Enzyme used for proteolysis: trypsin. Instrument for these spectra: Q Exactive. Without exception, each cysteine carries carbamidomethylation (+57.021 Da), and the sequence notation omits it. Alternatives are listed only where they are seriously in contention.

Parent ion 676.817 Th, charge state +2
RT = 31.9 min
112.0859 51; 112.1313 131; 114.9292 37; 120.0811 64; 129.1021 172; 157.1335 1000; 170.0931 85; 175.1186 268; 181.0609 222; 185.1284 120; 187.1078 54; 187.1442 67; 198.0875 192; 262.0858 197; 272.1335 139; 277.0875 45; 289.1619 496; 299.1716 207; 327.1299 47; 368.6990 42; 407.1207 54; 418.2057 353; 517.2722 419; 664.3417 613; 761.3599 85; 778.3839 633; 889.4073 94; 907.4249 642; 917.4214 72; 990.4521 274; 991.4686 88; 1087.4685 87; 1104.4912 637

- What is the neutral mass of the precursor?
  1351.619 Da, found by subtracting 1.00728 from the m/z and multiplying the difference by 2.

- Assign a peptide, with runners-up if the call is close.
  AINM(+15.99)ENFVENR (99%)

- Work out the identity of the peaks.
  y1+: 175.1186
y2+: 289.1619
y3+: 418.2057
y4+: 517.2722
y5+: 664.3417
y6+: 778.3839
y7+: 907.4249
b2+: 185.1284
b3+: 299.1716
y2-NH3+: 272.1335
y6-NH3+: 761.3599
y7-H2O+: 889.4073
b8-H2O+: 917.4214
a2+: 157.1335
internal-NM(+15.99): 262.0858
internal-M(+15.99)E: 277.0875
R-NH3 immonium: 112.0859
F immonium: 120.0811

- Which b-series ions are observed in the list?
  b2 and b3.